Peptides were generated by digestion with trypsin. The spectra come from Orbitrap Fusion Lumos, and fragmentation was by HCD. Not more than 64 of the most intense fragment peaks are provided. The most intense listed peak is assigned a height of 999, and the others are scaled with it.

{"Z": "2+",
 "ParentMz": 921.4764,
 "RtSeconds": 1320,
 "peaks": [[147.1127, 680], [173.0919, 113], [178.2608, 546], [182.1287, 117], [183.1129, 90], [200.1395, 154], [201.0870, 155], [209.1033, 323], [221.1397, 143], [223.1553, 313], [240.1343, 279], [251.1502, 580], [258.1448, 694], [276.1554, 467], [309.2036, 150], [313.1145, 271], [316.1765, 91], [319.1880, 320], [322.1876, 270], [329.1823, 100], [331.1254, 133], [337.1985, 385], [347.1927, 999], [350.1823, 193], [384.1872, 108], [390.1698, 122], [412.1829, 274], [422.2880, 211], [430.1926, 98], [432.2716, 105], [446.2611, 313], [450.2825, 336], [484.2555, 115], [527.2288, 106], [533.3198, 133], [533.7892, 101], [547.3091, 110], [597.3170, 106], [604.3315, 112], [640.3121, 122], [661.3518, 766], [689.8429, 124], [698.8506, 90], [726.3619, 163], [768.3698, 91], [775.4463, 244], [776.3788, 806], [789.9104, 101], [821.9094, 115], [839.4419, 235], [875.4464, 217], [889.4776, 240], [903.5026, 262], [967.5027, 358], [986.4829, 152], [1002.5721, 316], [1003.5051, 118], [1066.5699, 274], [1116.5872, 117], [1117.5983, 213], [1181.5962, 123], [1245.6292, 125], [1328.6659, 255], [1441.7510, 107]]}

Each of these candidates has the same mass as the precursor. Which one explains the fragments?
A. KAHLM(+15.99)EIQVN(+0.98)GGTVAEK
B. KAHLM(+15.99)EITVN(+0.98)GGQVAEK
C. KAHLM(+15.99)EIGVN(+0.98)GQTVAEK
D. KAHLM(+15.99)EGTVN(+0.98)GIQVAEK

The answer is A, KAHLM(+15.99)EIQVN(+0.98)GGTVAEK. Series b and y, matched ions: 25 for A, 15 for B, 16 for C and 13 for D.

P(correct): 0.99
What each peak is: y1 at 147.1127, internal AE-28 at 173.0919, b2-18 at 182.1287, b2-17 at 183.1129, b2 at 200.1395, internal AE at 201.0870, internal AH at 209.1033, internal HL-28 at 223.1553, internal HL at 251.1502, y2-18 at 258.1448, y2 at 276.1554, a3 at 309.2036, b3-18 at 319.1880, internal AHL at 322.1876, y3-18 at 329.1823, internal N(+0.98)GGT at 331.1254, b3 at 337.1985, y3 at 347.1927, internal LM(+15.99)E at 390.1698, a4 at 422.2880, b4-18 at 432.2716, y4 at 446.2611, b4 at 450.2825, b8^2+ at 484.2555, internal HLM(+15.99)E at 527.2288, b5-64 at 533.3198, b9^2+ at 533.7892, y5 at 547.3091, b5 at 597.3170, y6 at 604.3315, y7 at 661.3518, b13-18^2+ at 689.8429, b13^2+ at 698.8506, b6 at 726.3619, b7-64 at 775.4463, y8 at 776.3788, y15-64^2+ at 789.9104, y15^2+ at 821.9094, b7 at 839.4419, y9 at 875.4464, parent-64^2+ at 889.4776, b8-64 at 903.5026, b8 at 967.5027, y10-17 at 986.4829, b9-64 at 1002.5721, y10 at 1003.5051, b9 at 1066.5699, y11 at 1116.5872, b10-64 at 1117.5983, b10 at 1181.5962, y12 at 1245.6292, y13-64 at 1328.6659, y14-64 at 1441.7510